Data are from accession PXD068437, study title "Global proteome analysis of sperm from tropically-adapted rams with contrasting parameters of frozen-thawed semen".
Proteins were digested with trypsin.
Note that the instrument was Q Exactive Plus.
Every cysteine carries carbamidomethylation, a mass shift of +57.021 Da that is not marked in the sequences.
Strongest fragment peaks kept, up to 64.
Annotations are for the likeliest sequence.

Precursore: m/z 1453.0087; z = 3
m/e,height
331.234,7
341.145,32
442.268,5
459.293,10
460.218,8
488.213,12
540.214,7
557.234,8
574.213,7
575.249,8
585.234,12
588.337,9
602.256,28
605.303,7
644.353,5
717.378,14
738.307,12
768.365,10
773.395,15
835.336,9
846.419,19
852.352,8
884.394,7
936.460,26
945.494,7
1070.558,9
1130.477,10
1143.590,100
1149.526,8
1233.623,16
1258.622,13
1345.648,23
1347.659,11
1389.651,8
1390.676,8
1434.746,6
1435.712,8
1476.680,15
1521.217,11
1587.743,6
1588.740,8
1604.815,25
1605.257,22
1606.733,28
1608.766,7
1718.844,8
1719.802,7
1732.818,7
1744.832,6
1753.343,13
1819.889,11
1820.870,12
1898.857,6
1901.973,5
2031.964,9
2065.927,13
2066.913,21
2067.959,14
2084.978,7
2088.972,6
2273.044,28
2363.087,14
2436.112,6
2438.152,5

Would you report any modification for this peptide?
No reportable modification.

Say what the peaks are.
* 331.234 = y(3)
* 341.145 = int PEN
* 442.268 = y(4)-NH3
* 459.293 = y(4)
* 488.213 = int PENF
* 574.213 = b(5)-NH3
* 588.337 = y(5)
* 602.256 = int PENFN
* 605.303 = int PIQHE
* 644.353 = int PAPIQH
* 717.378 = y(6)
* 738.307 = b(6)
* 768.365 = int PIQHEY
* 835.336 = b(7)-NH3
* 846.419 = y(7)
* 852.352 = b(7)
* 945.494 = y(8)
* 1143.590 = y(10)
* 1149.526 = b(10)
* 1258.622 = y(11)
* 1345.648 = y(12)
* 1476.680 = y(13)
* 1587.743 = y(14)-H2O
* 1588.740 = y(14)-H2O iso1
* 1744.832 = y(32)-NH3^2
* 1753.343 = y(32)^2
* 1819.889 = y(16)
* 2031.964 = y(18)
* 2067.959 = b(18)-NH3
* 2084.978 = b(18)
* 2088.972 = y(19)
* 2273.044 = y(21)
* 2436.112 = y(22)

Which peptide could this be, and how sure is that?
YSPENFNPSLPAPIQHEYPSGPDTIEMSDPTVEEEQALK
Est. probability: 0.99